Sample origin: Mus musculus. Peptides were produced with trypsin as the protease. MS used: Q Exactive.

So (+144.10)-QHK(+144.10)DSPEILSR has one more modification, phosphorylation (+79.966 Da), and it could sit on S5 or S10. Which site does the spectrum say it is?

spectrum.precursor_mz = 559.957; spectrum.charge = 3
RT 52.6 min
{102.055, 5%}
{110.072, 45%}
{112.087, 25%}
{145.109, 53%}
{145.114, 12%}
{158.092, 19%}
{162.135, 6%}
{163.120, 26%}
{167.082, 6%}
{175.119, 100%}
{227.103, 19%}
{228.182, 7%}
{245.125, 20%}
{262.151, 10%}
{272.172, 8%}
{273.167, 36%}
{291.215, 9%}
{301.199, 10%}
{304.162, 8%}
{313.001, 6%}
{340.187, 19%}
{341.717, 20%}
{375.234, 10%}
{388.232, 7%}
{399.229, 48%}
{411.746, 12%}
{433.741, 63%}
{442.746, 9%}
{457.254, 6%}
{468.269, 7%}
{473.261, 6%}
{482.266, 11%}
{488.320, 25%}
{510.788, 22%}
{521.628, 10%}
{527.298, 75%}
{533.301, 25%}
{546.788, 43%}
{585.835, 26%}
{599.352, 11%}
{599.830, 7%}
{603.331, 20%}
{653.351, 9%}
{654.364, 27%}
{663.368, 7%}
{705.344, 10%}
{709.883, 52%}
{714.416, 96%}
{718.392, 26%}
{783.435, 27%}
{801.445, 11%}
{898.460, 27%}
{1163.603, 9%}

The modification lies on S5, hence (+144.10)-QHK(+144.10)DS(+79.97)PEILSR. When tested against y2+ at 262.151, y4+ at 488.320 and y6+ at 714.416, the placement at S5 holds and the placement at S10 does not.

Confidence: 99%
Ions assigned:
102.055	immonium E
110.072	immonium H
112.087	immonium R-NH3
145.109	cleaved tag
158.092	y1-NH3+
175.119	y1+
227.103	internal PE
245.125	y2-NH3+
262.151	y2+
273.167	b1+
340.187	internal PEI
341.717	b3++
375.234	y3+
388.232	internal K(+144.10)D
399.229	b4++
433.741	b5-H3PO4++
482.266	b6-H3PO4++
488.320	y4+
527.298	parent-H3PO4+++
546.788	b7-H3PO4++
585.835	y9-H3PO4++
599.352	y5-H2O+
603.331	b8-H3PO4++
654.364	y10-H3PO4++
714.416	y6+
783.435	y7-H3PO4+
898.460	y8-H3PO4+